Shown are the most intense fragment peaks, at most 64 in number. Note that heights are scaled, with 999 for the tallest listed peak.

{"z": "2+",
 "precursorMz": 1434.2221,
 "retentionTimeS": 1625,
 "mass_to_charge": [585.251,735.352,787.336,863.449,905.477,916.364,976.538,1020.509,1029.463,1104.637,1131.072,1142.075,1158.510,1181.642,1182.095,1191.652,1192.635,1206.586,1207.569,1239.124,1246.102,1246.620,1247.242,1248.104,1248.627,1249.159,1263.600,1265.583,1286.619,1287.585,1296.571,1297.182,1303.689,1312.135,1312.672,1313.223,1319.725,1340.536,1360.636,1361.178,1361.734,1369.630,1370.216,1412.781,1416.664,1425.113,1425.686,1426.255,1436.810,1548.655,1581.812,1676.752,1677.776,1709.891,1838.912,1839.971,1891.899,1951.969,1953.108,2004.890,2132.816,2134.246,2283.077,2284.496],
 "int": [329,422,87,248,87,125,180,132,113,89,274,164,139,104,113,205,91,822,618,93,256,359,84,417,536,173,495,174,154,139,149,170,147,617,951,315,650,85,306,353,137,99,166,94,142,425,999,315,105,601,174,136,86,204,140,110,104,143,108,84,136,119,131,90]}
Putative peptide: [Acetyl]-SDKPDMAEIEKFDKSKLKKTETQE
Conf.: 0.80
Lower-ranked matches: SDK[Acetyl]PDMAEIEKFDKSKLKKTETQE, 0.20
These differ only in where the modification sits.
Protein match: Thymosin beta-4 (TMSB4X, P62328)
Organism: Homo sapiens
Observed mass: 2866.430 Da
Labelled peaks, taking the likeliest candidate: 585.251 = b5, 735.352 = y6, 787.336 = b7, 863.449 = y7, 916.364 = b8, 976.538 = y8, 1029.463 = b9, 1104.637 = y9, 1158.510 = b10, 1181.642 = b20++, 1191.652 = y10, 1239.124 = y21-H2O++, 1286.619 = b11, 1303.689 = y22-NH3++, 1361.178 = y23-NH3++, 1425.686 = prec-NH3++, 1676.752 = b14, 1891.899 = b16

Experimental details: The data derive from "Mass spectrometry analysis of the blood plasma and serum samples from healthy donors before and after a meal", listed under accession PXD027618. Species of origin: Homo sapiens. Take into account that no protease digestion was applied to these peptides. Tandem mass spectra were obtained on Q Exactive HF.